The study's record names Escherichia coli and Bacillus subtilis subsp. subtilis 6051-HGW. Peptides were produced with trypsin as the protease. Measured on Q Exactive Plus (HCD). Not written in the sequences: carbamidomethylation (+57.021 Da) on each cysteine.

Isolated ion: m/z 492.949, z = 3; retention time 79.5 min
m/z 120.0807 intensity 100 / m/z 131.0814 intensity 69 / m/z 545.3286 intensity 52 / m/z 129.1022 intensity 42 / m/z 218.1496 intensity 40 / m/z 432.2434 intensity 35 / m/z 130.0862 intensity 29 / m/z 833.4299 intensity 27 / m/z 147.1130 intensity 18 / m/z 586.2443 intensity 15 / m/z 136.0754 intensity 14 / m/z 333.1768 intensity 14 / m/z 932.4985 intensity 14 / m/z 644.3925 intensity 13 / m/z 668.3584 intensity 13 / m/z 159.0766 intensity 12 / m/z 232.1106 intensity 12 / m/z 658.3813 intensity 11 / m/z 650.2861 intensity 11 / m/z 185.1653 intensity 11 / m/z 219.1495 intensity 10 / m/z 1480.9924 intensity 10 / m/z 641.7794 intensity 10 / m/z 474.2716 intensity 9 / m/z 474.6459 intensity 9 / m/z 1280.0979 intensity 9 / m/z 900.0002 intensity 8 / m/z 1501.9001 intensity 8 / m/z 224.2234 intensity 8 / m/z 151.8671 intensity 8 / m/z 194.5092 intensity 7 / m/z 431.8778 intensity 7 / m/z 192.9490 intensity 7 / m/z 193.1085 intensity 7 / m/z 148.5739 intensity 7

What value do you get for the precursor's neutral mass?
The m/z less the proton mass (1.00728), all multiplied by 3, is 1475.825 Da.

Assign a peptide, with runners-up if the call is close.
#1 KLLDESFVIVDAK [high]

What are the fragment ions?
- Imm-F, 120.0807
- y1-H2O, 129.1022
- y1-NH3, 130.0862
- y1, 147.1130
- y2, 218.1496
- y3, 333.1768
- y4, 432.2434
- y5, 545.3286
- y6, 644.3925
- b6-H2O, 668.3584
- b7, 833.4299
- b8, 932.4985

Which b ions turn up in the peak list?
b7 and b8.

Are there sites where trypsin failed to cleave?
Cleavage was missed after K1, for a total of 1.

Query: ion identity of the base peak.
The ion Imm-F accounts for m/z 120.0807: the immonium ion of phenylalanine.